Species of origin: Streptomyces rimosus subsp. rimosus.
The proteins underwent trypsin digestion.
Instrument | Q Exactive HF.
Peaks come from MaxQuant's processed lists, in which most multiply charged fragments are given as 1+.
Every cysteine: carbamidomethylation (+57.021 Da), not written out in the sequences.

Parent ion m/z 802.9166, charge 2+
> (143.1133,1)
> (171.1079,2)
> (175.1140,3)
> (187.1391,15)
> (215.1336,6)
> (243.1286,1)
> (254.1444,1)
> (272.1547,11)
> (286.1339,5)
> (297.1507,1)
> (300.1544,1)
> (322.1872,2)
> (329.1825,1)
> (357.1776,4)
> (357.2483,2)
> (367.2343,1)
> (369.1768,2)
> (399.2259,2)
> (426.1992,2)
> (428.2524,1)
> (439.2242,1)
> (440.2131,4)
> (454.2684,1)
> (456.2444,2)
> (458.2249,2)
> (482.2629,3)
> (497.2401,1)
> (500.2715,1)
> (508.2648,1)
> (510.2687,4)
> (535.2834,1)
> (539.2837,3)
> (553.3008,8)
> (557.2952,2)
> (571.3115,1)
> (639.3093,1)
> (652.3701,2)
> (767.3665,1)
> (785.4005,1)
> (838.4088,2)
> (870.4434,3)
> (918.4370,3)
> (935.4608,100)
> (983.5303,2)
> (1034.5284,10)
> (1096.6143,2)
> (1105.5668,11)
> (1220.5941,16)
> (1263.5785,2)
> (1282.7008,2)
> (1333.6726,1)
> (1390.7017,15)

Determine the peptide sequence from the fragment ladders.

The 2+ precursor at m/z 802.9166 corresponds to a neutral mass of 1603.819 Da.

The y-ion series, read from the C-terminus, with a start of 19.018 (water plus a proton):
y(n) 510.2687: +491.2509 = residues left unassigned
y(n) 639.3093: +129.0406 = E
y(n) 767.3665: +128.0572 = Q
y(n) 838.4088: +71.0423 = A
y(n) 935.4608: +97.0520 = P
y(n) 1034.5284: +99.0676 = V
y(n) 1105.5668: +71.0384 = A
y(n) 1220.5941: +115.0273 = D
y(n) 1333.6726: +113.0785 = L/I
y(n) 1390.7017: +57.0291 = G
Whole peptide (MH+) minus the last y ion: 214.12 = perhaps L/I + T (order unknown)

In the b series, reading runs from the N-terminus and begins at a proton (1.007):
b(n) 500.2715: +499.2642 = residues left unassigned
b(n) 571.3115: +71.0400 = A

Partial sequence: [gap 214.12]GLDAVPAQE[gap 491.2509]. Read L as L or I.

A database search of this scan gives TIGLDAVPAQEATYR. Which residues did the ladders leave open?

The gap of 214.12 is TI, calculated 214.132.
The gap of 491.2509 is ATYR, calculated 491.249.
Total: 1603.821 Da calculated, 1603.819 Da from the precursor.

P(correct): 0.99
Peak assignments:
300.1544: internal-LDA
357.1776: internal-GLDA
367.2343: b4-H2O+
399.2259: internal-IGLD
426.1992: internal-PAQE
482.2629: b5-H2O+
497.2401: internal-PAQEA
500.2715: b5+
510.2687: y4+
553.3008: b6-H2O+
571.3115: b6+
639.3093: y5+
652.3701: b7-H2O+
767.3665: y6+
838.4088: y7+
918.4370: y8-NH3+
935.4608: y8+
1034.5284: y9+
1105.5668: y10+
1220.5941: y11+
1333.6726: y12+
1390.7017: y13+